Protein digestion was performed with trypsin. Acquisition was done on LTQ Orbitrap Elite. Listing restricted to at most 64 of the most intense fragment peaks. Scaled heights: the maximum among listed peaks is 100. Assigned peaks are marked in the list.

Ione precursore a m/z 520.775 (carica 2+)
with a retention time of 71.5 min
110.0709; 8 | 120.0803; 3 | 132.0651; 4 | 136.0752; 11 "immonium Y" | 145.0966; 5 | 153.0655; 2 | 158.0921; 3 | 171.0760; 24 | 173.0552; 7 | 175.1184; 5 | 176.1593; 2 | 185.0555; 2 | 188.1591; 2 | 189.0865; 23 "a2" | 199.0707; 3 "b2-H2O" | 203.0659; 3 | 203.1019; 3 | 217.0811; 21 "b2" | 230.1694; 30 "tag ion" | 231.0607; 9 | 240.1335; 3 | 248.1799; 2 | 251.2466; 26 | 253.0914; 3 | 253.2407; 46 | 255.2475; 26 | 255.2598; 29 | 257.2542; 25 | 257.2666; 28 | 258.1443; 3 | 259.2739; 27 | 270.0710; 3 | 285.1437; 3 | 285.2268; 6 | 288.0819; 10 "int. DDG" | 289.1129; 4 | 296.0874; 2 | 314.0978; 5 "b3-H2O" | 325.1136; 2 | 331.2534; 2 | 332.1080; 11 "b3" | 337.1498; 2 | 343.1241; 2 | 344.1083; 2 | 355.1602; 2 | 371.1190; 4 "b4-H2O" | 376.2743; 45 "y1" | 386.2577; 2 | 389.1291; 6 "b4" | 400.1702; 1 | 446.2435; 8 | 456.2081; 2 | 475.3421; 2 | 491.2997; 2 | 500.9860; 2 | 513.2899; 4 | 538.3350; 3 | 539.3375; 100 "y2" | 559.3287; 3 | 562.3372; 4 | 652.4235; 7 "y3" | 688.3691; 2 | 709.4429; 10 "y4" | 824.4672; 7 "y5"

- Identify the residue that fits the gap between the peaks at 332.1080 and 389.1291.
  Subtraction gives 57.0211, which matches the residue mass of glycine (G) (57.0215).

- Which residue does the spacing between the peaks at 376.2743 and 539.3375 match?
  The spacing of 163.0632 matches tyrosine (Y), whose residue mass is 163.0633.

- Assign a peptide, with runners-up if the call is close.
  TDDGIYK[TMT6plex]
Estimated confidence: 98%